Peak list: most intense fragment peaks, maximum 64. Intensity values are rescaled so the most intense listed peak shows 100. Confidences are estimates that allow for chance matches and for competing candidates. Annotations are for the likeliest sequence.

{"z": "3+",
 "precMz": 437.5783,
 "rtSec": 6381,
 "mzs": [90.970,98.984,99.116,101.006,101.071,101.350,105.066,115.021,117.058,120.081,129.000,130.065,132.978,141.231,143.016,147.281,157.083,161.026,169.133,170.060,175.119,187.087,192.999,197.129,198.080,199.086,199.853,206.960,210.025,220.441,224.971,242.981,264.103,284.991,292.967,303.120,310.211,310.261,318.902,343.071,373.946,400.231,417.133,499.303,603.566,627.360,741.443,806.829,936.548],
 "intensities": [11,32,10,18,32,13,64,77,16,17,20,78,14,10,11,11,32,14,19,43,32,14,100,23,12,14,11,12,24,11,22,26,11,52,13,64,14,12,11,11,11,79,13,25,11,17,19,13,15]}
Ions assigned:
175.119  y1
400.231  y3
499.303  y4
627.360  y5
101.071  immonium Q
Possible identities: {"SWTPVLQVPQR": "85%"}
Theoretical neutral mass: 1309.7143 Da
Error: -0.9 ppm
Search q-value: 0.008
From protein: Uncharacterized protein (LtaPh_0801200, A0A640KAH6)
Location: 213-223
Residues the ladder does not order: S1-L6, P9-Q10

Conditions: Organisms in this study: Leishmania tarentolae and Trypanosoma cruzi cruzi. Digestion of the proteins employed trypsin. The spectra were recorded on Q Exactive.